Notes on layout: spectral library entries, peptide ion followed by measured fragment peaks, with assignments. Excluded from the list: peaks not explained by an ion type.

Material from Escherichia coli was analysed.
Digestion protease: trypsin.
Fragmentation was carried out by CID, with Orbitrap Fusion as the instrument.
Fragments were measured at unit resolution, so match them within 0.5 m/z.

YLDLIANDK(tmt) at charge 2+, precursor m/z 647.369
376.23   33.9 <y1>
392.17   19.8 <b3>
491.26   19.7 <y2>
505.16   22.8 <b4>
605.37   46.3 <y3>
618.31   30.2 <b5>
676.33   100.0 <y4>
689.20   15.1 <b6>
786.45   14.7 <b7-NH3>
789.43   22.9 <y5>
803.52   13.6 <b7>
ID confidence: high, 99%

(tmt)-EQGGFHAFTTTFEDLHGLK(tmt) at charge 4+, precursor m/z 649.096
342.38   14.9 <y4^2>
376.25   15.0 <y1>
398.94   16.8 <y5^2>
443.40   39.3 <b6^2>
478.84   35.5 <b7^2>
546.38   43.9 <y3>
552.26   10.8 <b8^2>
601.28   4.0 <b4>
616.20   12.9 <y14^3>
683.59   26.8 <y4 or b16^3>
703.99   6.6 <b11^2>
745.85   18.0 <y11^2 or y18^3>
748.43   21.7 <b5>
749.42   8.1 <b5 M+1>
819.39   24.8 <y12^2>
842.21   11.4 <b13^2>
854.86   19.8 <y13^2>
885.57   3.8 <b6>
899.74   100.0 <b14^2>
956.13   22.3 <b15^2>
ID confidence: high, 99%

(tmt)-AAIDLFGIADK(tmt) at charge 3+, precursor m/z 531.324
338.29   2.3 <y4^2>
366.79   4.2 <y5^2>
376.21   8.1 <y1>
430.85   5.0 <b6^2>
459.16   10.8 <b7^2>
473.21   2.3 <y2-H2O>
491.49   44.9 <y2>
515.92   100.0 <b8^2>
544.26   3.8 <y3-H2O>
551.43   63.1 <b9^2>
562.27   35.7 <y3>
608.83   3.3 <b10^2>
713.43   4.2 <b5>
714.50   1.4 <b5 M+1>
732.42   3.1 <y5>
860.52   5.8 <b6>
861.60   1.3 <b6 M+1>
917.51   19.8 <b7>
918.64   7.8 <b7 M+1>
ID confidence: high, 99%

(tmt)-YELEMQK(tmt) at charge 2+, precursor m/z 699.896
365.32   12.7 <a1>
376.23   49.6 <y1>
393.27   25.0 <b1>
494.22   11.6 <a2>
504.40   35.2 <y2>
522.19   50.5 <b2>
635.29   91.6 <b3 or y3>
690.87   56.4 <parent-H2O^2>
764.40   100.0 <y4>
765.38   21.0 <y4 M+1>
877.43   64.0 <y5>
895.40   30.1 <b5>
988.52   15.7 <y6-H2O>
1006.53   57.8 <y6>
1023.48   40.9 <b6>
1024.44   15.2 <b6 M+1>
ID confidence: high, 99%